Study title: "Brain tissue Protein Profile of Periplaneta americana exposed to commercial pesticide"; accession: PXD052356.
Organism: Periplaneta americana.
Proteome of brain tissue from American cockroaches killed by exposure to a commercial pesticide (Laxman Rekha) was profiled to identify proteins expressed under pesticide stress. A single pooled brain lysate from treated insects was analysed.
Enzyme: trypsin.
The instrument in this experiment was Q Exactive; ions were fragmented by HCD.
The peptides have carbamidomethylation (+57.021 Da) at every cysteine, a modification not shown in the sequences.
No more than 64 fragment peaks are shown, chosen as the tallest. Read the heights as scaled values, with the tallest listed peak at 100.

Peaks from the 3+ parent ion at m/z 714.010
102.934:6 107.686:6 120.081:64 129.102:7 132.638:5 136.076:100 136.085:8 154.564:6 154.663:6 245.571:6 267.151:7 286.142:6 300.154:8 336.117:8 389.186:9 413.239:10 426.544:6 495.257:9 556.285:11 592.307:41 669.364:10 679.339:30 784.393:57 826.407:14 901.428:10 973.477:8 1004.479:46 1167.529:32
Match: RVNDAIDYGYFFSPYQGK (0.99)
PTMs: none
Chemical formula: C100H138N24O29
Calculated mass: 2139.0062 Da
Protein match: Hexamerin (ANN_14361, A0ABQ8SW43)
Protein positions: 348-365
Taxon: Periplaneta americana
Neutral mass: 2139.008 Da
Residues whose order the peaks leave open: R1-A5, Y8-G9, Y15-K18
Labelled peaks: [(136.076, "Imm-Y"), (120.081, "b2-NH3(2+)"), (784.393, "b7"), (1004.479, "b9"), (592.307, "y5"), (1167.529, "b10"), (679.339, "y6"), (826.407, "y7"), (556.285, "b5"), (669.364, "b6"), (495.257, "y4"), (300.154, "int. DAI"), (973.477, "y8"), (336.117, "int. DYG"), (129.102, "y1-H2O")]